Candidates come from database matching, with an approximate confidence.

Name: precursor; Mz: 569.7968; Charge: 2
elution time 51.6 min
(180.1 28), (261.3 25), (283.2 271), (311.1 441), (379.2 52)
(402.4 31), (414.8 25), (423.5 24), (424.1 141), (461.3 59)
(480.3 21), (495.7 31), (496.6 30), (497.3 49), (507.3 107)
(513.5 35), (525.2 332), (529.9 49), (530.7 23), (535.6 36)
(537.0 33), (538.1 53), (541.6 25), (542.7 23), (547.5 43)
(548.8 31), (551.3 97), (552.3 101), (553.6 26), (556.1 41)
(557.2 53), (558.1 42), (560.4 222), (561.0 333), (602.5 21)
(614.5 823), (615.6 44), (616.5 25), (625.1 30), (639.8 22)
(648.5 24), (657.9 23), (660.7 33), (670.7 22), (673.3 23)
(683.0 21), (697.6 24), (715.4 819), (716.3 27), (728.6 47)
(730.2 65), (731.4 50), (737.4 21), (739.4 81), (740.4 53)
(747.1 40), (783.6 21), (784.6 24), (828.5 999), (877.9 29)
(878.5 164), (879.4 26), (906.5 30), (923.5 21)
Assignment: FYITPDLNR
Est. probability: 0.99
Modifications: none; Formula: C53H79N13O15; Error: -2.5 ppm; Matched intensity: 67%; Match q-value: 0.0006; Neutral mass: 1137.579 Da; Stretches of unproven order: F1-Y2, P5-D6, L7-R9
Interpreted peaks: 283.2 [a2], 311.1 [b2], 402.4 [y3], 424.1 [b3], 507.3 [b4-H2O], 525.2 [b4], 561.0 [precursor-H2O(2+)], 614.5 [y5], 615.6 [y5 13C], 715.4 [y6], 716.3 [y6 13C], 737.4 [b6], 828.5 [y7]

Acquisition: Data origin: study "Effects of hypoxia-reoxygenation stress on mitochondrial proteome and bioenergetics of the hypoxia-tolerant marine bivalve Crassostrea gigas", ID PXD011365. The sample was obtained from Magallana gigas. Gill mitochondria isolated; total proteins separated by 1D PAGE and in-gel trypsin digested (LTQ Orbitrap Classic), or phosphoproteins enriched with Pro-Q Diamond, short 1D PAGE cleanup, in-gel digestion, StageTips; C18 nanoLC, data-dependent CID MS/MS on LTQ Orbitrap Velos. Protein digestion was performed with trypsin. Fragmentation by CID. Fragment masses are of low resolution, good to about 0.5 m/z.